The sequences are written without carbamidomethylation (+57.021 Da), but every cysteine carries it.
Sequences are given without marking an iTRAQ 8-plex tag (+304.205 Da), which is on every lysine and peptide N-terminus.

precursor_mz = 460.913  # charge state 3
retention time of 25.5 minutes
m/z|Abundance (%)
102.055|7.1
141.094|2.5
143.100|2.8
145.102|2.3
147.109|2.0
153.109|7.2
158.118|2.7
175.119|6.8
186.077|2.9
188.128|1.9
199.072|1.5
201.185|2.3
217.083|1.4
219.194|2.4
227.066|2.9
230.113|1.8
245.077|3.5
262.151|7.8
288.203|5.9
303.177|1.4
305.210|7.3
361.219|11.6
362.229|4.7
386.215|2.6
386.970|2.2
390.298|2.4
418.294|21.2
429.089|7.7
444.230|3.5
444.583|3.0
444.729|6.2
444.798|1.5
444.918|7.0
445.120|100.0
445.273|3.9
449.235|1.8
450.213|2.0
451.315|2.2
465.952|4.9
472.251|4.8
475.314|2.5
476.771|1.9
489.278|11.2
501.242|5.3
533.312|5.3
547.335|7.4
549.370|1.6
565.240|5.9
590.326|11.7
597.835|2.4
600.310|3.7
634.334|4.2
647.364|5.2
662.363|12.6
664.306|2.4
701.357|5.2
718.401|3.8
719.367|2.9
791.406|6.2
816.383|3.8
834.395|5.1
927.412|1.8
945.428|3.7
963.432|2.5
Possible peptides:
1. IEDETQVSR 99%
Elemental formula: C50[13C]7H97N16[15N]O22; Calculated monoisotopic mass: 1379.7199 Da; Share of listed intensity explained: 38%; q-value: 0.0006; Measured neutral mass: 1379.717 Da
What each peak is: 418.29 b_1; 662.36 b_3; 590.33 y_5; 361.22 y_3; 489.28 y_4; 262.15 y_2; 547.34 b_2; 305.21 tag ion; 102.06 E immonium; 175.12 y_1; 791.41 b_4; 701.36 y_6-H2O; 834.40 y_7; 472.25 y_4-NH3; 362.23 y_3 13C; 816.38 y_7-H2O; 945.43 y_8-H2O; 719.37 y_6; 963.43 y_8; 390.30 a_1

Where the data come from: The sample is from Rattus rattus. Sample details: material: INS-1E insulinoma cells; strain: INS-1E. The protease here was trypsin. Fragmentation was carried out by HCD, with LTQ Orbitrap Velos as the instrument.